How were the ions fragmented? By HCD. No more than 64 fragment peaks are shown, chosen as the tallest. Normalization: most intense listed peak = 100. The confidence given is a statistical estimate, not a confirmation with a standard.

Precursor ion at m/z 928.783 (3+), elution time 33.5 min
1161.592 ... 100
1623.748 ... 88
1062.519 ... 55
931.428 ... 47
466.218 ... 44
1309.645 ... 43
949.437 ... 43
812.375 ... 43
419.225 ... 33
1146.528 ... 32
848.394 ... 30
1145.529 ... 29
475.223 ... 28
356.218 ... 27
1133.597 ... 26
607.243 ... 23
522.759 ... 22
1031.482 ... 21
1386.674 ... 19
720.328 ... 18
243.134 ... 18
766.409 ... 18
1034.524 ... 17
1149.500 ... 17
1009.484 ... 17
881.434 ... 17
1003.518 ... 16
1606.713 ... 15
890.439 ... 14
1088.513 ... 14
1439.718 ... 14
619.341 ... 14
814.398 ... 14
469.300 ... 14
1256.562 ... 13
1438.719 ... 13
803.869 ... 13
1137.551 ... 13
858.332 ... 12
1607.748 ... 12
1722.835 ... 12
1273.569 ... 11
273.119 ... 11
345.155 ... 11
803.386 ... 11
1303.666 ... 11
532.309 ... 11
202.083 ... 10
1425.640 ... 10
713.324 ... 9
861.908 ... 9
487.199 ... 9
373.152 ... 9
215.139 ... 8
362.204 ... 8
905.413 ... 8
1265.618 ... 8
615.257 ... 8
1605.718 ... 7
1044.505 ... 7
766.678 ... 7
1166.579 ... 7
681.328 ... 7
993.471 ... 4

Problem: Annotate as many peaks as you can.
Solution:
362.20 y3 +SQK
419.23 y4 +G
532.31 y5 +I
619.34 y6 +S
766.41 y7 +F
881.43 y8 +D
1009.48 y9 +Q
1137.55 y10 +Q
1265.62 y11 +Q
1425.64 y12 +C(cam)
713.32 y12++
1623.75 y14 +PT
812.38 y14++
1722.84 y15 +V
861.91 y15++
803.39 y21+++
607.24 b5
720.33 b6 +L
848.39 b7 +Q
949.44 b8 +T
475.22 b8++
1062.52 b9 +I
1161.59 b10 +V
1605.72 y14-H2O
1606.71 y14-NH3
803.87 y14-NH3++
931.43 b8-H2O
466.22 b8-H2O++
1044.51 b9-H2O
522.76 b9-H2O++
1034.52 a9
1133.60 a10
215.14 internal TI
273.12 internal GSQ
487.20 internal PTC(cam)Q
615.26 internal PTC(cam)QQ

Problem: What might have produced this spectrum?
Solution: RGYDDLQTIVPTC(cam)QQQDFSIGSQK (99%)
Likely also present: ELLILQGGPPQSC(cam)TDVK, charge 2, m/z 927.98; its peaks: b2 243.13, b3 356.22, b4 469.30, y9 1031.48, y11 1145.53, y13 1386.67